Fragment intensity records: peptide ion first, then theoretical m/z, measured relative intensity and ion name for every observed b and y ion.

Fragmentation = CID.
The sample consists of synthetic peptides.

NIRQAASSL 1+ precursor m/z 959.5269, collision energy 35
306.166|1.0 "y3"
384.235|51.0 "b3"
448.240|2.0 "y5"
512.294|13.0 "b4"
576.299|9.0 "y6"
583.331|17.0 "b5"
654.368|16.0 "b6"
732.400|22.0 "y7"
741.400|23.0 "b7"
828.432|100.0 "b8"
845.484|32.0 "y8"

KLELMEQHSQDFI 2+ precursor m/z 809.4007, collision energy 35
279.170|2.0 "y2"
371.229|2.0 "b3"
484.313|3.0 "b4"
502.228|1.0 "y8^2+"
505.260|2.0 "b8^2+"
522.256|2.0 "y4"
548.776|4.0 "b9^2+"
609.288|3.0 "y5"
612.806|10.0 "b10^2+"
615.353|8.0 "b5"
670.319|74.0 "b11^2+"
744.396|100.0 "b6"
745.353|7.0 "y12^2+"
746.347|11.0 "y6"
872.455|9.0 "b7"
874.405|3.0 "y7"
1003.448|10.0 "y8"
1009.514|17.0 "b8"
1096.546|7.0 "b9"
1134.488|7.0 "y9"
1224.604|3.0 "b10"
1247.573|6.0 "y10"
1339.631|4.0 "b11"
1376.615|4.0 "y11"
1489.699|3.0 "y12"

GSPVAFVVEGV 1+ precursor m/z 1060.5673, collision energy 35
559.287|9.0 "b6"
649.356|4.0 "y6"
658.356|40.0 "b7"
720.393|4.0 "y7"
757.424|54.0 "b8"
819.461|2.0 "y8"
886.467|100.0 "b9"
916.514|18.0 "y9"
943.488|80.0 "b10"
1003.546|3.0 "y10"

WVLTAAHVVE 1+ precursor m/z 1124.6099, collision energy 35
483.256|6.0 "y4"
554.293|3.0 "y5"
625.330|3.0 "y6"
642.361|2.0 "b6"
726.378|3.0 "y7"
779.420|27.0 "b7"
839.462|5.0 "y8"
878.488|100.0 "b8"
977.557|66.0 "b9"

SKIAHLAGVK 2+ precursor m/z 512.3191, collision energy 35
147.113|2.0 "y1"
216.134|28.0 "b2"
246.181|1.0 "y2"
303.203|6.0 "y3"
312.695|6.0 "y6^2+"
329.218|23.0 "b3"
348.214|1.0 "y7^2+"
374.240|9.0 "y4"
400.255|14.0 "b4"
404.756|12.0 "y8^2+"
439.266|5.0 "b9^2+"
468.803|9.0 "y9^2+"
487.324|13.0 "y5"
537.314|9.0 "b5"
624.383|33.0 "y6"
650.398|8.0 "b6"
695.420|84.0 "y7"
721.436|8.0 "b7"
778.457|3.0 "b8"
808.504|100.0 "y8"
877.525|23.0 "b9"

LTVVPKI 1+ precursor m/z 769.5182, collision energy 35
260.197|5.0 "y2"
314.207|3.0 "b3"
357.250|100.0 "y3"
413.276|5.0 "b4"
456.318|7.0 "y4"
510.329|1.0 "b5"
555.386|5.0 "y5"
638.424|7.0 "b6"
656.434|6.0 "y6"

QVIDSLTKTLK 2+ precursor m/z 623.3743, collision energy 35
395.755|16.7 "y7^2+"
509.811|33.3 "y9^2+"
590.387|33.3 "y5"
790.503|66.7 "y7"
905.530|66.7 "y8"
1018.614|100.0 "y9"

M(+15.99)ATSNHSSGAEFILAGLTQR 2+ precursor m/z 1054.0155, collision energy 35
303.178|1.8 "y2"
404.225|12.7 "y3"
480.696|1.8 "b10^2+"
517.309|7.3 "y4"
521.202|1.8 "b5"
545.217|3.6 "b11^2+"
574.331|60.0 "y5"
618.751|3.6 "b12^2+"
645.368|61.8 "y6"
658.261|27.3 "b6"
675.293|21.8 "b13^2+"
681.872|10.9 "y13^2+"
725.388|1.8 "y14^2+"
731.835|1.8 "b14^2+"
745.293|27.3 "b7"
758.452|83.6 "y7"
767.354|3.6 "b15^2+"
793.918|21.8 "y15^2+"
795.865|3.6 "b16^2+"
832.325|12.7 "b8"
850.939|18.2 "y16^2+"
852.406|3.6 "b17^2+"
871.536|32.7 "y8"
889.347|9.1 "b9"
894.455|20.0 "y17^2+"
902.930|5.5 "b18^2+"
944.979|40.0 "y18^2+"
960.384|20.0 "b10"
966.960|3.6 "b19^2+"
980.498|18.2 "y19^2+"
1018.604|67.3 "y9"
1089.427|18.2 "b11"
1147.647|36.4 "y10"
1218.684|18.2 "y11"
1236.495|14.6 "b12"
1275.706|60.0 "y12"
1349.579|43.6 "b13"
1362.738|70.9 "y13"
1449.770|100.0 "y14"
1462.663|29.1 "b14"
1533.700|29.1 "b15"
1586.828|38.2 "y15"
1590.722|3.6 "b16"
1700.871|7.3 "y16"
1703.806|10.9 "b17"
1787.903|7.3 "y17"
1804.853|5.5 "b18"
1932.912|12.7 "b19"

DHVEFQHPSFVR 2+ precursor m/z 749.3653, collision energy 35
253.093|21.0 "b2"
274.187|3.0 "y2"
352.162|17.0 "b3"
421.256|3.0 "y3"
435.733|3.0 "y7^2+"
481.204|17.0 "b4"
508.288|5.0 "y4"
509.267|2.0 "y8^2+"
539.241|1.0 "b9^2+"
573.788|2.0 "y9^2+"
605.341|80.0 "y5"
623.322|23.0 "y10^2+"
628.273|14.0 "b5"
662.309|5.0 "b11^2+"
691.852|100.0 "y11^2+"
742.399|33.0 "y6"
756.331|9.0 "b6"
870.458|25.0 "y7"
893.390|44.0 "b7"
990.443|2.0 "b8"
1017.526|40.0 "y8"
1146.569|56.0 "y9"
1224.543|3.0 "b10"
1245.637|19.0 "y10"
1323.612|8.0 "b11"

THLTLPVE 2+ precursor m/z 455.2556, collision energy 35
148.060|28.0 "y1"
227.126|1.0 "b4^2+"
247.129|4.0 "y2"
332.195|19.0 "b6^2+"
344.182|58.0 "y3"
352.198|3.0 "b3"
381.729|21.0 "b7^2+"
404.732|4.0 "y7^2+"
558.313|1.0 "y5"
566.330|54.0 "b5"
663.382|6.0 "b6"
762.451|100.0 "b7"

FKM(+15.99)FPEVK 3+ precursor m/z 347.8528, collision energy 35
147.113|17.1 "y1"
212.107|2.6 "b3^2+"
236.642|51.3 "y4^2+"
246.181|36.8 "y2"
276.171|6.6 "b2"
285.641|18.4 "b4^2+"
310.176|5.3 "y5^2+"
334.167|27.6 "b5^2+"
375.224|22.4 "y3"
383.694|6.6 "y6^2+"
398.689|31.6 "b6^2+"
423.206|14.5 "b3"
447.741|39.5 "y7^2+"
448.223|27.6 "b7^2+"
472.277|100.0 "y4"
570.274|19.7 "b4"
667.327|1.3 "b5"